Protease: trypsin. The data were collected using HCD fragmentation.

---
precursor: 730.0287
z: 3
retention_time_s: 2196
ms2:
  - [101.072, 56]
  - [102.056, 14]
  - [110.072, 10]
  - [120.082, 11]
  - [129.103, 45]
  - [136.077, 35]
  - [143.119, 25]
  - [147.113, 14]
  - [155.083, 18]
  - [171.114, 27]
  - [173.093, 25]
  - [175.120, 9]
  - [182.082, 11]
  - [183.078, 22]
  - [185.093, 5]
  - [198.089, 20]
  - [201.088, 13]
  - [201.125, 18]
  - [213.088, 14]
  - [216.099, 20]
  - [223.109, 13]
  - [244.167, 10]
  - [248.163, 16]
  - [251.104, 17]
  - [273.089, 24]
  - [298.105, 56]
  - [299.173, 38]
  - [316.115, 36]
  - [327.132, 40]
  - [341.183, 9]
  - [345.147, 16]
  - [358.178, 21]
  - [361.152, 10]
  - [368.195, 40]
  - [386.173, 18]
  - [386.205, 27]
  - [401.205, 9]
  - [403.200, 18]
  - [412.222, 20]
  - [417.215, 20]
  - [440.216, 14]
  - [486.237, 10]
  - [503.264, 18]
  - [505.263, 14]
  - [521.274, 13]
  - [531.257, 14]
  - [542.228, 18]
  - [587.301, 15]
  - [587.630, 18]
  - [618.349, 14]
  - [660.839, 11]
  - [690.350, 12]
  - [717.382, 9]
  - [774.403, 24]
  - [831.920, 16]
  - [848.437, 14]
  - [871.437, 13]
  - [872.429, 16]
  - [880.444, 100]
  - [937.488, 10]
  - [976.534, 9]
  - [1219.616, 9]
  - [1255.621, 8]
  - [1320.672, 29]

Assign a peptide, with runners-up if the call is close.
EADLPDNITNEKTEIEQTK
How sure: high

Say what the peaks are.
147.113,y1
248.163,y2
505.263,y4
618.349,y5
848.437,y7
976.534,y8
1219.616,y10
1320.672,y11
660.839,y11 2+
717.382,y12 2+
774.403,y13 2+
831.920,y14 2+
880.444,y15 2+
201.088,b2
316.115,b3
129.103,y1-H2O
871.437,y15-H2O 2+
183.078,b2-H2O
298.105,b3-H2O
102.056,a1
173.093,a2
327.132,PDN internal
440.216,LPDN internal
101.072,Imm-Q